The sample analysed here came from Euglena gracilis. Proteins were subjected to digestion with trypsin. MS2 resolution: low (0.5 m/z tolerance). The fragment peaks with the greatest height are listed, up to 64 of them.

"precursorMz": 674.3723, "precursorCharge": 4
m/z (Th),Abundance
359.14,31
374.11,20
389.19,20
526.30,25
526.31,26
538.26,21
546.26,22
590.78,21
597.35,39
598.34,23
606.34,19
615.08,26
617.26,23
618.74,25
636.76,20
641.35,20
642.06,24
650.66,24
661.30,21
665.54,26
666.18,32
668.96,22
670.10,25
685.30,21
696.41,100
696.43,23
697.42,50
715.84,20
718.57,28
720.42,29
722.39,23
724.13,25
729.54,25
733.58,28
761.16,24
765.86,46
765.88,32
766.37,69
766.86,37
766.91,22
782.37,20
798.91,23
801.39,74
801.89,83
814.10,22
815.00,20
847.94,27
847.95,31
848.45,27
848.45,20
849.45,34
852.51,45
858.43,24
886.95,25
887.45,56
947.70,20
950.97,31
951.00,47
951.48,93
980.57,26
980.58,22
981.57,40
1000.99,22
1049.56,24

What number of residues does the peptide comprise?
27 residues in total.

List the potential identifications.
1) KALNVAVVGAGLAGMITAMKLSEQGHK (prob. 0.99)

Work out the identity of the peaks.
b5 at 526.31 | b6 at 597.35 | p-H2O^4+ at 670.10 | y6 at 685.30 | b7 at 696.41 | b16^2+ at 733.58 | y14^2+ at 766.37 | y15^2+ at 801.89 | b9 at 852.51 | y19^2+ at 950.97 | b11 at 980.57 | y21^2+ or b22^2+ at 1049.56

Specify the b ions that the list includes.
b5, b6, b7, b9, b11 and b16.